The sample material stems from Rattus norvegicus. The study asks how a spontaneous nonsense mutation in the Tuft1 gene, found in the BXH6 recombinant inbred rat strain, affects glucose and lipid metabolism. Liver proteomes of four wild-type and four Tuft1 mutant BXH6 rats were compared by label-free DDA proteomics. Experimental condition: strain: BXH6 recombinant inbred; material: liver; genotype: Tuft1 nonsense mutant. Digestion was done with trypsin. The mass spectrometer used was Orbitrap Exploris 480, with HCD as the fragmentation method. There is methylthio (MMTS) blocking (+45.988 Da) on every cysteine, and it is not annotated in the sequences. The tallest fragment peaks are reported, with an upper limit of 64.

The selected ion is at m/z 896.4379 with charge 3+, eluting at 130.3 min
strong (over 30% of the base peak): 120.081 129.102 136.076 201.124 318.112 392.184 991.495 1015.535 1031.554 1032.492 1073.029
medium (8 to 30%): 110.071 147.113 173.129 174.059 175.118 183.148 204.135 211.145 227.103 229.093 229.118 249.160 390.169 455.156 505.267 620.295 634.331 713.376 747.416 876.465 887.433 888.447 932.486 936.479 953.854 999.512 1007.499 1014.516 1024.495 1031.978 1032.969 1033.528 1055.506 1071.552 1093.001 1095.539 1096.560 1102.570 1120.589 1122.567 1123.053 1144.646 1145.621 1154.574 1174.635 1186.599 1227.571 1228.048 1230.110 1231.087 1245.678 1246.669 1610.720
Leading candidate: NNSQVYGCRPLALAFMELTVMQR
Confidence: 99%
Alternatives: n/a
Modified residues: only the fixed ones; Molecular formula: C115H187N33O33S4; Mass error: +2.5 ppm; Cleavages seen: 11 of 22; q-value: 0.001; From protein: Peroxisomal acyl-coenzyme A oxidase 3 (Acox3, Q63448); Protein's organism: Rattus norvegicus; Observed mass: 2686.292 Da; Order taken from the database: G7-A14, T19-Q22
Fragment annotation:
136.076  imm. Y
120.081  imm. F
1073.029  y18 2+
991.495  y17 2+
1122.567  y19 2+
175.118  y1
876.465  y7
1154.574  y9
1007.499  y8
229.093  b2
1230.110  y21 2+
634.331  y5
747.416  y6
1186.599  y20 2+